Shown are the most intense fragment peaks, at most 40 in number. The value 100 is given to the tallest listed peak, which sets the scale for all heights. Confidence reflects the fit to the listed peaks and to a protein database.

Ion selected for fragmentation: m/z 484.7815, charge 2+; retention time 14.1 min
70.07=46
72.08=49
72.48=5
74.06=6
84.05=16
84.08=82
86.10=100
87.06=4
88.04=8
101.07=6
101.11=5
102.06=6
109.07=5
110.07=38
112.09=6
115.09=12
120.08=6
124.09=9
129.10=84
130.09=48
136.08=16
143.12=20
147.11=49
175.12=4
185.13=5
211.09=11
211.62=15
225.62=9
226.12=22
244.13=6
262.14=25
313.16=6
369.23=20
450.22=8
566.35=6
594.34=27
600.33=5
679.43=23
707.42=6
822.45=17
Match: (+27.99)-ALRPQIDK
Confidence: 0.65
Close rivals: another sequence or form (0.35)
Neutral mass: 967.548 Da
Interpreted peaks:
147.11 y(1)
262.14 y(2)
600.33 y(5)
369.23 b(3)
594.34 b(5)
707.42 b(6)
822.45 b(7)
129.10 y(1)-18
130.09 y(1)-17
244.13 y(2)-18
185.13 a(2)
566.35 a(5)
679.43 a(6)
226.12 internal-PQ
70.07 P immonium
84.05 Q-17 immonium
84.08 K-17 immonium
86.10 L/I immonium
88.04 D immonium
101.07 Q immonium
101.11 K immonium
112.09 R-17 immonium

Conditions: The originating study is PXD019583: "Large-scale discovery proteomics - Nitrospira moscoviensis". Origin (species): Nitrospira moscoviensis. Recorded for this sample: strain: M-1; genome: NZ_CP011801.1; material: cells; medium: NOB mineral salts medium with nitrite; setting: membrane bioreactor, steady state; extract: membrane protein fraction (DDM solubilised). Enzymatic digestion was performed using trypsin. Data acquired on Q Exactive.